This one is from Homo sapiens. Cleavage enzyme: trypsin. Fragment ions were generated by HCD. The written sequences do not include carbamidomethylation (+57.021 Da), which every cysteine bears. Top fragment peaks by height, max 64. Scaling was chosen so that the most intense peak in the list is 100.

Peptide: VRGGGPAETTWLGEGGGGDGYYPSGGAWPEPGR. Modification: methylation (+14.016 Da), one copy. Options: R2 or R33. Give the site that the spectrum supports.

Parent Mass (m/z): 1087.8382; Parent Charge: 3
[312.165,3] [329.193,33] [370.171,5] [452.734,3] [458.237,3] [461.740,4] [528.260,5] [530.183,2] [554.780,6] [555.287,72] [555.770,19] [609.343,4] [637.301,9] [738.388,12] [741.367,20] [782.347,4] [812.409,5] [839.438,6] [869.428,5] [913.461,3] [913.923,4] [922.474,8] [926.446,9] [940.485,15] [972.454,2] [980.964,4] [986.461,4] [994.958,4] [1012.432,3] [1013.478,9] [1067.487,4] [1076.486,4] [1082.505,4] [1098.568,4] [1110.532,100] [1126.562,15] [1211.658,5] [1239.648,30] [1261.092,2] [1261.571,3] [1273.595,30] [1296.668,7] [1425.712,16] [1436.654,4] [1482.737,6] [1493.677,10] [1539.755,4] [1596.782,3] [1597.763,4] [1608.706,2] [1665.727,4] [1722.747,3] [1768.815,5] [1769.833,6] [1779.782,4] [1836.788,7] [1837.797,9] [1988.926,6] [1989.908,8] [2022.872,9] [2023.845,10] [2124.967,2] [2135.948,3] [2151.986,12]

R2 bears the modification, and the peptide is VR(me)GGGPAETTWLGEGGGGDGYYPSGGAWPEPGR. The ion evidence from y(3) at 329.193, y(5) at 555.287 and y(11) at 1110.532 matches a modified R2 and not a modification on R33.

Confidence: 99%
Labelled peaks: 1110.532 is y(11) | 555.287 is y(5) | 329.193 is y(3) | 1273.595 is y(12) | 1239.648 is b(12) | 741.367 is y(6) | 555.770 is y(11)++ | 1425.712 is b(14) | 1126.562 is b(11) | 940.485 is b(10) | 2151.986 is b(22) | 738.388 is b(8) | 1493.677 is y(14) | 1837.797 is y(19) M+1 | 926.446 is y(9) | 637.301 is y(12)++ | 2022.872 is y(21) | 1013.478 is y(10) | 922.474 is b(10)-H2O | 1836.788 is y(19) | 1296.668 is b(13) | 554.780 is b(11)-H2O++ | 1988.926 is b(21) | 839.438 is b(9) | 1482.737 is b(15) | 1769.833 is b(19) M+1 | 869.428 is y(8) | 812.409 is y(7) | 1211.658 is a(12) | 1768.815 is b(19) | 370.171 is internal PSGGA | 609.343 is b(7) | 994.958 is b(21)++ | 1098.568 is a(11) | 1539.755 is b(16) | 1436.654 is y(13) | 1779.782 is y(18) | 1067.487 is b(22)-H2O++ | 1665.727 is y(16) | 461.740 is b(10)-H2O++ | 1076.486 is b(22)++ | 1596.782 is b(17) | 458.237 is y(4) | 1722.747 is y(17) | 2135.948 is y(22) | 312.165 is y(3)-NH3 | 1608.706 is y(15)